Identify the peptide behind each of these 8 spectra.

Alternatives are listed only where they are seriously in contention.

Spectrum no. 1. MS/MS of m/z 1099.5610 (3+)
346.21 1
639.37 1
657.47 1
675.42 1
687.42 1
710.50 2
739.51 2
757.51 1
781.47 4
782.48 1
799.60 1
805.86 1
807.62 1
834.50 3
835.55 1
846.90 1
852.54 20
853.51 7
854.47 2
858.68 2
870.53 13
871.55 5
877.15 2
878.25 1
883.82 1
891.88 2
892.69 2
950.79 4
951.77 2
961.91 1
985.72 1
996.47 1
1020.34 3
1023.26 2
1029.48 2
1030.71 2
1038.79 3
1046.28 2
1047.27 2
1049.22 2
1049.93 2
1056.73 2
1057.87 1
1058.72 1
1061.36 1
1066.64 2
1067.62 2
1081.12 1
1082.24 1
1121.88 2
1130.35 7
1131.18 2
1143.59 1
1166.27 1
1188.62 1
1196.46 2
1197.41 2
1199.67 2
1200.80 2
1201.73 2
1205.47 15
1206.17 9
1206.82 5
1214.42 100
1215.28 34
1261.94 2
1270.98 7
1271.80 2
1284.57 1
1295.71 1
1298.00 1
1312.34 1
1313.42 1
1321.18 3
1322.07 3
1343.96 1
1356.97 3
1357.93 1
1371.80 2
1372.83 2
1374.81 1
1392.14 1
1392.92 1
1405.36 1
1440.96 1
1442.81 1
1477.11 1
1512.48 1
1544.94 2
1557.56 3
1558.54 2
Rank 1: TQAAAAAATLPAPAPVAAPAAAAGNGNGNGNGAAAAAAGK - 90%
Modified residues: none | Molecular formula: C138H226N46O48 | Cleavages seen: 10 of 39 | Protein's organism: Chlamydomonas reinhardtii
What each peak is: y13 (1029.48), y15 (1200.80), y17 (1371.80), y26 2+ (1046.28), y28 2+ (1130.35), y30 2+ (1214.42), y31 2+ (1270.98), y32 2+ (1321.18), y33 2+ (1356.97), b10 (870.53), b12 (1038.79), b14 (1206.82), b18 (1544.94), y30-H2O 2+ (1205.47), b9-H2O (739.51), b10-H2O (852.54), b10 13C (871.55), y15 13C (1201.73), y17 13C (1372.83)

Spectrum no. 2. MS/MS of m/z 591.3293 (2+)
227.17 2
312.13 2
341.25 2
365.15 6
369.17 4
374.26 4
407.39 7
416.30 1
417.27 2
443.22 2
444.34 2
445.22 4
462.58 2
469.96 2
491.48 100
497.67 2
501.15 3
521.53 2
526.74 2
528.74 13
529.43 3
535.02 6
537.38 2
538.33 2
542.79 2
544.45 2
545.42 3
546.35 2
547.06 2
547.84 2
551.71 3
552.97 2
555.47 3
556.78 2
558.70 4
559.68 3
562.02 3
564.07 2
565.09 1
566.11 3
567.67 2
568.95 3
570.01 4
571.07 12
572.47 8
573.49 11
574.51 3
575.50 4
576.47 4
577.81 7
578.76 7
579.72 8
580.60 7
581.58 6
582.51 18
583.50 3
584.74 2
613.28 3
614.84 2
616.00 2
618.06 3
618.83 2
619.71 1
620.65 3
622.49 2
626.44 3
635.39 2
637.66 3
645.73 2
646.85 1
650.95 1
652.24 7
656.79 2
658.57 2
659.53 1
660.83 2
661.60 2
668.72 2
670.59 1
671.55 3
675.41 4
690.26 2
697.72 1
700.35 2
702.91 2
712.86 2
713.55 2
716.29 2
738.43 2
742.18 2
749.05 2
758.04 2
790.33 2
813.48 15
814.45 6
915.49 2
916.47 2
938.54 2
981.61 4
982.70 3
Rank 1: LSPAPATTAQPK - 99%
Modified residues: none | Molecular formula: C52H88N14O17 | Cleavages seen: 2 of 11 | Protein's organism: Chlamydomonas reinhardtii
What each peak is: y8 (813.48), y10 (981.61), y10 2+ (491.48), b4 (369.17), precursor-H2O 2+ (582.51), y8 13C (814.45), y10 13C (982.70)

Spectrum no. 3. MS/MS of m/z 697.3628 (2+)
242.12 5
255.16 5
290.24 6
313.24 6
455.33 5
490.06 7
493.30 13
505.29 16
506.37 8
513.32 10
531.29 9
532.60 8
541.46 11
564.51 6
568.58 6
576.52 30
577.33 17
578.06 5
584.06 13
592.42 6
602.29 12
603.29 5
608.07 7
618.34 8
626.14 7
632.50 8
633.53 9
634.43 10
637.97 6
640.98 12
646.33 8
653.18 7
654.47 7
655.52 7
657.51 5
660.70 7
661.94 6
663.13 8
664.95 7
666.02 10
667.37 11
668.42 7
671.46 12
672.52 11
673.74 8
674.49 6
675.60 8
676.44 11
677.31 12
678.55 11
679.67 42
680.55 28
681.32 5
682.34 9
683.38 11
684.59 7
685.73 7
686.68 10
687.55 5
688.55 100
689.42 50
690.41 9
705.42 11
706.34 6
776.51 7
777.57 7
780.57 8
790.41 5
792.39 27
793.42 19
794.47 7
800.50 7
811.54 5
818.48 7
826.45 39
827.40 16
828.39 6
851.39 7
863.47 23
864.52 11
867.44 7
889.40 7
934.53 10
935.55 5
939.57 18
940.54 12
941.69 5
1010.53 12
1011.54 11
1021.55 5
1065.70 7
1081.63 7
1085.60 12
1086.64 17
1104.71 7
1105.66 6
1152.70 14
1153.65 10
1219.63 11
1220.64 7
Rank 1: LQAAALHAQAEDR - 99%
Modified residues: none | Molecular formula: C58H96N20O20 | Cleavages seen: 10 of 12 | Protein's organism: Chlamydomonas reinhardtii
What each peak is: y2 (290.24), y5 (618.34), y6 (689.42), y7 (826.45), y8 (939.57), y9 (1010.53), y10 (1081.63), y10 2+ (541.46), y11 (1152.70), y12 2+ (640.98), b3 (313.24), b5 (455.33), b6 (568.58), b7 (705.42), b8 (776.51), b11 (1104.71), b12 (1219.63), b11-H2O (1086.64), precursor-H2O 2+ (688.55), y6 13C (690.41), b7 13C (706.34), y7 13C (827.40), y8 13C (940.54), b11 13C (1105.66), y11 13C (1153.65), b12 13C (1220.64)

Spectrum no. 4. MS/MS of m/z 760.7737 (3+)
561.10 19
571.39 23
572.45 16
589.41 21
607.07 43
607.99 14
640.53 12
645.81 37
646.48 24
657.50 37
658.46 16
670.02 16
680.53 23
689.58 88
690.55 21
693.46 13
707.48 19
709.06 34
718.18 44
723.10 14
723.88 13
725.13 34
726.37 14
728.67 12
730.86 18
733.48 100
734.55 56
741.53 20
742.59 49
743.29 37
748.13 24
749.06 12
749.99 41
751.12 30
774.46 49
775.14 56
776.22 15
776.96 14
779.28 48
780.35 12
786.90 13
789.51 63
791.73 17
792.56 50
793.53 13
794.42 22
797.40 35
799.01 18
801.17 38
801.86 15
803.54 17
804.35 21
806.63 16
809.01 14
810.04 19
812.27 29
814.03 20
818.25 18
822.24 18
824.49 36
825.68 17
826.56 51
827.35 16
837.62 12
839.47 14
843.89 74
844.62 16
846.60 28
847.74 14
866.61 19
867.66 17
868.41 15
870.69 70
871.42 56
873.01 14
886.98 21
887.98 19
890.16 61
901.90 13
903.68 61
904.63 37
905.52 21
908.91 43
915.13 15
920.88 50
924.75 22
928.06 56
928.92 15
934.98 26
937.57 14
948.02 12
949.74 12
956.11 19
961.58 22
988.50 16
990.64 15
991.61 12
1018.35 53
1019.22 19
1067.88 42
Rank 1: RPSSPAAVAVALGLSGLPYNIVK - 99%
Modified residues: none | Molecular formula: C104H174N28O29 | Cleavages seen: 8 of 22
What each peak is: y6 (733.48), y7 (846.60), y8 (903.68), y9 (990.64), b12 2+ (561.10), b13 2+ (589.41), b14 2+ (645.81), b15 2+ (689.58), b16 2+ (718.18), b17 2+ (774.46), b21 2+ (1018.35), b22 2+ (1067.88), b20 2+ or y20-H2O 2+ (961.58), y6 13C (734.55), y7 13C (847.74), y9 13C (991.61)

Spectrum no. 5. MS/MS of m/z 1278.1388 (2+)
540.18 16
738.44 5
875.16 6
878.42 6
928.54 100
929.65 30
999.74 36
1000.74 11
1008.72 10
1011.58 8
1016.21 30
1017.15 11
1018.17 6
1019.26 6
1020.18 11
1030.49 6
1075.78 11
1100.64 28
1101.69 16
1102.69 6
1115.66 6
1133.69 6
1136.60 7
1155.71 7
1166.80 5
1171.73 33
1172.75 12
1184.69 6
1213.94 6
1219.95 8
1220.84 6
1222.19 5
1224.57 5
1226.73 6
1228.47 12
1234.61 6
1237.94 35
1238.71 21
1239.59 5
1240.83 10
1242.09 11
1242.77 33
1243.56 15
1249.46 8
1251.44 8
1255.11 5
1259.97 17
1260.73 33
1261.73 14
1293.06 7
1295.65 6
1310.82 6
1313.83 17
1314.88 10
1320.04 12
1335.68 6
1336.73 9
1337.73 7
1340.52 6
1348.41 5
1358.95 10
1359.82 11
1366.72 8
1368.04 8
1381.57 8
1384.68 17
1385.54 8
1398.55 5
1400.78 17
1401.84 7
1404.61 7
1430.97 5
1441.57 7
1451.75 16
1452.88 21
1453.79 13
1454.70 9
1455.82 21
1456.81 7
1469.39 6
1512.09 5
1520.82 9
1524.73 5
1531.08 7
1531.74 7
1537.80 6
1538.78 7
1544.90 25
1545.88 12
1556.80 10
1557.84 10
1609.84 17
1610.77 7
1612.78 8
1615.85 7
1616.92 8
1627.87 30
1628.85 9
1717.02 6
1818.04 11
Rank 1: DPAGGAAPTTTAGSSAAATAPAATAATVAR - 90%
Modified residues: none | Molecular formula: C105H175N33O41 | Cleavages seen: 11 of 29 | Protein's organism: Chlamydomonas reinhardtii
What each peak is: y10 (928.54), y11 (999.74), y12 (1100.64), y13 (1171.73), y14 (1242.77), y16 (1400.78), y18 (1544.90), y19 (1615.85), y20 (1717.02), y21 (1818.04), y23 2+ (1008.72), b7 (540.18), b9 (738.44), b12 (1011.58), b14 (1155.71), b17 (1384.68), b18 (1455.82), b19 (1556.80), b20 (1627.87), b17-H2O (1366.72), b19-H2O (1538.78), b20-H2O (1609.84), y15 or b16 (1313.83), y10 13C (929.65), y11 13C (1000.74), y12 13C (1101.69), y13 13C (1172.75), b17 13C (1385.54), y16 13C (1401.84), b18 13C (1456.81), y18 13C (1545.88), b19 13C (1557.84), b20-H2O 13C (1610.77), y19 13C (1616.92), b20 13C (1628.85)

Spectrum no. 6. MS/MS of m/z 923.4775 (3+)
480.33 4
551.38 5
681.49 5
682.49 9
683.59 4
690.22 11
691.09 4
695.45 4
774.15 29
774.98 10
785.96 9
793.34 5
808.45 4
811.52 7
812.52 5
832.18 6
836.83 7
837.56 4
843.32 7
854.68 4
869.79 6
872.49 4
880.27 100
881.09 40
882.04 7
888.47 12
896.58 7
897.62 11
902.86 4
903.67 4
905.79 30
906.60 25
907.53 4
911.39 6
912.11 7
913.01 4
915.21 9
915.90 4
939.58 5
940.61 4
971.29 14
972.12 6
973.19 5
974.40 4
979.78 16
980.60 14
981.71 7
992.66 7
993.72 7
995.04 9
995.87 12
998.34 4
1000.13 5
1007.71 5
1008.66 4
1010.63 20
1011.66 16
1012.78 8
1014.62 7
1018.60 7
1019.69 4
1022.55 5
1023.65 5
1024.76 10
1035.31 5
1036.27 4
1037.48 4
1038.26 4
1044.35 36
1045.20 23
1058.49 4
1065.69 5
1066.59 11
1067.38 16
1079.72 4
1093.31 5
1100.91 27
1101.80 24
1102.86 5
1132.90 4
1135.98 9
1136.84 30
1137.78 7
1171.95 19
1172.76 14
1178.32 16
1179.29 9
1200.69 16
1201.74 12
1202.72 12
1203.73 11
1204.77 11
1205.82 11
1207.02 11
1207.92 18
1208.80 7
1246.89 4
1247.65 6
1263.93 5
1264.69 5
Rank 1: ELLAAALEQAPDPAGDKAAQLEYDLR - 99%
Modified residues: none | Molecular formula: C121H194N32O42 | Cleavages seen: 11 of 25 | Protein's organism: Chlamydomonas reinhardtii
What each peak is: y5 (695.45), y6 (808.45), y14 2+ (774.15), y16 2+ (880.27), y18 2+ (979.78), y19 2+ (1044.35), y20 2+ (1100.91), y21 2+ (1135.98), y22 2+ (1171.95), y23 2+ (1207.02), b7 (682.49), b8 (811.52), b9 (939.58), b10 (1010.63), b7 13C (683.59), b10 13C (1011.66)

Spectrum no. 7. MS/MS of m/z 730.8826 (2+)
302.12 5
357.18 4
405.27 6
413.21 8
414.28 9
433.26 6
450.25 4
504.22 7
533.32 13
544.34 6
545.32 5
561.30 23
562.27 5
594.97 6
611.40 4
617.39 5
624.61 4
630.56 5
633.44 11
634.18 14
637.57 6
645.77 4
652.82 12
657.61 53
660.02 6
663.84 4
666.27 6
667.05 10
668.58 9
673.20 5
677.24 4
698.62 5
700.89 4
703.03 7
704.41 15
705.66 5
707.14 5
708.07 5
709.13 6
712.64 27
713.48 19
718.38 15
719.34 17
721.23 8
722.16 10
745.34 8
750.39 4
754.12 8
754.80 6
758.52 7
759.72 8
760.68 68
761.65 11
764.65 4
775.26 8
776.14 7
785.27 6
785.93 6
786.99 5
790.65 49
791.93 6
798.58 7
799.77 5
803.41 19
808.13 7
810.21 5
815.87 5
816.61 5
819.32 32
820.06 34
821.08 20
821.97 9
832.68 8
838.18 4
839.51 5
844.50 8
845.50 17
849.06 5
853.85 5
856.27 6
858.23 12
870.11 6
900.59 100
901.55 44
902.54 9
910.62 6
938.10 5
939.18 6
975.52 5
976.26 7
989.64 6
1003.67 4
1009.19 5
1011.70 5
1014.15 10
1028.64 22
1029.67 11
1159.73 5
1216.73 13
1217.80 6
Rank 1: FPGMQPVSLSLER - 99%
Modified residues: none | Molecular formula: C65H105N17O19S | Cleavages seen: 8 of 12 | Protein's organism: Chlamydomonas reinhardtii
What each peak is: y5 (617.39), y6 (704.41), y7 (803.41), y8 (900.59), y9 (1028.64), y10 (1159.73), y11 (1216.73), y12 2+ (657.61), b3 (302.12), b4 (433.26), b5 (561.30), b8 (844.50), y9-NH3 (1011.70), b5-NH3 (544.34), a4 (405.27), a5 (533.32), precursor-H2O 2+ (722.16), b5 13C (562.27), y8 13C (901.55), y9 13C (1029.67), y11 13C (1217.80)

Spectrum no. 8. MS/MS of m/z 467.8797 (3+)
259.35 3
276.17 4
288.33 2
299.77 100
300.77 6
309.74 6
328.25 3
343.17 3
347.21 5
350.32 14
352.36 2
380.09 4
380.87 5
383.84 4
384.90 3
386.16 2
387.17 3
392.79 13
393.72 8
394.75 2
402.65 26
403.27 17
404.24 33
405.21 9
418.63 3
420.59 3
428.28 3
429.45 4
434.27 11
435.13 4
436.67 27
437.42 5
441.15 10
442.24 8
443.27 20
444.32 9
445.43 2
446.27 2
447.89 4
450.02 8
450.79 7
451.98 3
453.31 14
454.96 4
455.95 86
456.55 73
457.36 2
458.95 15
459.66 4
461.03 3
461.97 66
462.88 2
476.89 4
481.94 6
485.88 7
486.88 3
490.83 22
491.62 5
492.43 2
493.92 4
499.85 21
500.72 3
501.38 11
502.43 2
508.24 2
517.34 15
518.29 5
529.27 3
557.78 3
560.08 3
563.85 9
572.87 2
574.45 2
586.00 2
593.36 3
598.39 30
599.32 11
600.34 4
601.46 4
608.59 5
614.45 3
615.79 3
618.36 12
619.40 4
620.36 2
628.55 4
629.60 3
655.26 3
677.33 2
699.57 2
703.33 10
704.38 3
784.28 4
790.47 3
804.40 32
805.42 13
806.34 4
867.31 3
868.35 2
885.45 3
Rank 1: EHMPC[Carbamidomethyl]ETIQTR - 99%
Modified residues: carbamidomethylation on C5 | Molecular formula: C56H92N18O20S2 | Cleavages seen: 5 of 10 | Protein's organism: Chlamydomonas reinhardtii
What each peak is: y2 (276.17), y3 (404.24), y4 (517.34), y5 (618.36), b5 (655.26), b6 (784.28), b6 2+ (392.79), b7 2+ (443.27), b8 2+ (499.85), b9 2+ (563.85), b7-H2O 2+ (434.27), b8-H2O 2+ (490.83), precursor-H2O 3+ (461.97), y3 13C (405.21), y4 13C (518.29), y5 13C (619.40)

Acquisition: The sample under study is from Chlamydomonas reinhardtii. Native lysis (liquid N2 grinding, freeze-thaw, NP40 buffer, sonication) or CelLytic PN nuclear extraction; SEC (BioSep-SEC-s4000) or mixed-bed ion exchange (PolyWAX-PolyWAX-PolyCAT); trypsin digestion (SP3 or in solution); C18 desalting; 75 min topspeed CID LC-MS/MS on Orbitrap Fusion or Fusion Lumos. Recorded for this sample: run type: fraction series; strain: UTEX 2337 (cell wall-less); material: whole cells; extract: nuclear extract (CelLytic PN kit); method: size exclusion fractionation (BioSep-SEC-s4000), Orbitrap Fusion; fraction: 27. Proteins were cut into peptides with trypsin. Low-resolution MS/MS; allow 0.5 m/z on fragment masses.